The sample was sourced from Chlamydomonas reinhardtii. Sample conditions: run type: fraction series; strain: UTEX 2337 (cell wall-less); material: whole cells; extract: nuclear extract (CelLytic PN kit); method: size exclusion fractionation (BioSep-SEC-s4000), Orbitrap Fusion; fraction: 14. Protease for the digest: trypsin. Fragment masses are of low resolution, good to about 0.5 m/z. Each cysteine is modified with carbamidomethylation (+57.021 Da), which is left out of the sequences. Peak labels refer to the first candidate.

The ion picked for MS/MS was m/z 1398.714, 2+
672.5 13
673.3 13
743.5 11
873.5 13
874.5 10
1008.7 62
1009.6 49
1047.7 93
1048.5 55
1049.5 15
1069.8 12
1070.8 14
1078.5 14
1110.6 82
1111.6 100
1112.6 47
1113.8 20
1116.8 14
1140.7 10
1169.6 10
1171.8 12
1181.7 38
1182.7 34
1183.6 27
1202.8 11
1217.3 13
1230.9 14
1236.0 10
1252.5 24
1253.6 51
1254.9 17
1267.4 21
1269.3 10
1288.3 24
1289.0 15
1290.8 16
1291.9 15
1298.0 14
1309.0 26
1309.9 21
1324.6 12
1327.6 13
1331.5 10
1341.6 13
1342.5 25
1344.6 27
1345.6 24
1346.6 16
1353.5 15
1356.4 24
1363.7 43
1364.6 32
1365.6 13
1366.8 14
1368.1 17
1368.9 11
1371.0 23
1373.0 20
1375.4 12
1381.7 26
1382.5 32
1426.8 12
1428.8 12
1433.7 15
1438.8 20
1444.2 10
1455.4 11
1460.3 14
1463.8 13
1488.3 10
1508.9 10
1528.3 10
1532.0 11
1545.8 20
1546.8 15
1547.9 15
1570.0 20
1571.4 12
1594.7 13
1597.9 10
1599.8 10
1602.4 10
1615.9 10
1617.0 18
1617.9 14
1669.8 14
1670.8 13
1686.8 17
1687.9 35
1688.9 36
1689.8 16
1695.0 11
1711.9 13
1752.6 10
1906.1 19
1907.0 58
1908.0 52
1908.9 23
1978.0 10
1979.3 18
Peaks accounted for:
672.5 → y(6)
743.5 → y(7)
873.5 → b(10)-H2O
1110.6 → y(12)
1181.7 → y(13)
1182.7 → y(13)+i
1252.5 → y(14)
1342.5 → b(15)-H2O
1597.9 → b(18)-H2O
1615.9 → b(18)
1686.8 → b(19)
1906.1 → y(21)
Best match: TFGVDASAAAPVAMAAIAAPGAAAAPAVEEK (possible)